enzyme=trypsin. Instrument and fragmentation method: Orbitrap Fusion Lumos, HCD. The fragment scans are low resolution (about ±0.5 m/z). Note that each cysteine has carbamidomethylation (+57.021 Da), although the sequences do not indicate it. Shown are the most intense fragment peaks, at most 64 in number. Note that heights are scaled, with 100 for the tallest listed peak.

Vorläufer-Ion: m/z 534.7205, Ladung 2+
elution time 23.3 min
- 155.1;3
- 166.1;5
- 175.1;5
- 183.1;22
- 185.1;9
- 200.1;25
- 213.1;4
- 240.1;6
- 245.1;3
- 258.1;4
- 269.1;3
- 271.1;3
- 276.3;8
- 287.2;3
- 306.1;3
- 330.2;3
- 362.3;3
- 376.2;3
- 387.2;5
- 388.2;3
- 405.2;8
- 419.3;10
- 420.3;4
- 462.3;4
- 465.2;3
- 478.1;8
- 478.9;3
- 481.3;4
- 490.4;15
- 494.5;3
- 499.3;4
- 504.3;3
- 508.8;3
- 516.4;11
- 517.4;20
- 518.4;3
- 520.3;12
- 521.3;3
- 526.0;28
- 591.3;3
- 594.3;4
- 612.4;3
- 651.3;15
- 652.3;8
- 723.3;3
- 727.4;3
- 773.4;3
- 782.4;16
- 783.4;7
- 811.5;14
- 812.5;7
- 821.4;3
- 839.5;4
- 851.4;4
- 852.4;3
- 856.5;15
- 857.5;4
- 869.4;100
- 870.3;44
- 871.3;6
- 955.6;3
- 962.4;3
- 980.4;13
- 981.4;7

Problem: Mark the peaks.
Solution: 276.3 -> y2+; 405.2 -> y3+; 520.3 -> y4+; 651.3 -> y5+; 782.4 -> y6+; 869.4 -> y7+; 499.3 -> y8++; 200.1 -> b2+; 287.2 -> b3+; 258.1 -> y2-H2O+; 387.2 -> y3-H2O+; 851.4 -> y7-H2O+; 980.4 -> y8-NH3+; 490.4 -> y8-H2O++; 183.1 -> b2-NH3+; 269.1 -> b3-H2O+; 526.0 -> p-H2O++; 652.3 -> y5+ isotope; 783.4 -> y6+ isotope; 870.3 -> y7+ isotope; 981.4 -> y8-NH3+ isotope

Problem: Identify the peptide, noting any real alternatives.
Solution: AQSMMDEEK
Probability correct: 99%

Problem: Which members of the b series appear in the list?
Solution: b2 and b3.

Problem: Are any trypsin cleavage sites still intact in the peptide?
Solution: Zero missed sites.

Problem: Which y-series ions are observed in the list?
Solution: y2, y3, y4, y5, y6, y7 and y8.

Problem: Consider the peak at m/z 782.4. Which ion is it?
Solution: The peak at m/z 782.4 is assigned to y6+, which represents the last 6 residues (MMDEEK), charge 1+.